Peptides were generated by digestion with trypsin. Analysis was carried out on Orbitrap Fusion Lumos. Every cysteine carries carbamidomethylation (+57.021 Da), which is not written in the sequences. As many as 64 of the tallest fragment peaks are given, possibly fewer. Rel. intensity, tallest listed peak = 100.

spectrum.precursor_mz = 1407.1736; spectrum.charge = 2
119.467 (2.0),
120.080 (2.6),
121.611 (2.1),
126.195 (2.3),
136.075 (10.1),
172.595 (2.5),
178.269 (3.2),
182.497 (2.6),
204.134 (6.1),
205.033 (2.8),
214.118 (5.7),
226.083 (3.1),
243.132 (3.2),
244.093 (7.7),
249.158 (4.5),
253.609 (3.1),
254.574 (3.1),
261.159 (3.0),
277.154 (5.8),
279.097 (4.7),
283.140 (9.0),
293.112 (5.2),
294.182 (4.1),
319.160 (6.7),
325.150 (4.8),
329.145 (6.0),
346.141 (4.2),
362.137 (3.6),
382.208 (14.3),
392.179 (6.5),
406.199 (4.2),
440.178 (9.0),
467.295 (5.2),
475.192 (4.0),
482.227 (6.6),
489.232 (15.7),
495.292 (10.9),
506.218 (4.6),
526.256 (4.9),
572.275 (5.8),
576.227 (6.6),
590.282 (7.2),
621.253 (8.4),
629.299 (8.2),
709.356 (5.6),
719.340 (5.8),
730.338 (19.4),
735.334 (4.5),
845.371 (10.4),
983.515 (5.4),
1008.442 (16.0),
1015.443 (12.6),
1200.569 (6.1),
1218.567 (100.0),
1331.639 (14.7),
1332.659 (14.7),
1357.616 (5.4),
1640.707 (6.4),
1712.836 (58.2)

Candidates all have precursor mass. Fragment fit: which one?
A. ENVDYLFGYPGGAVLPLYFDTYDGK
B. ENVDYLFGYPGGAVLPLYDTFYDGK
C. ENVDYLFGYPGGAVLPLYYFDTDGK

Option B, ENVDYLFGYPGGAVLPLYDTFYDGK.

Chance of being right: 99%
Annotation:
| m/z | ion |
|---|---|
| 1218.567 | y10 |
| 1712.836 | y16 |
| 730.338 | y6 |
| 1008.442 | y8 |
| 489.232 | PLYD internal |
| 1331.639 | y11 |
| 382.208 | PGGAV internal |
| 495.292 | PGGAVL internal |
| 845.371 | y7 |
| 136.075 | imm(Y) |
| 283.140 | PGGA internal |
| 440.178 | b4-H2O |
| 621.253 | b5 |
| 629.299 | y5 |
| 244.093 | b2 |
| 590.282 | PLYDT internal |
| 319.160 | y3 |
| 482.227 | y4 |
| 392.179 | DYL internal |
| 1200.569 | y10-H2O |
| 204.134 | y2 |
| 329.145 | NVD internal |
| 277.154 | YL internal |
| 214.118 | NV internal |
| 325.150 | b3-H2O |
| 279.097 | DY internal |
| 249.158 | YL-CO internal |
| 226.083 | b2-H2O |
| 261.159 | LF internal |
| 120.080 | imm(F) |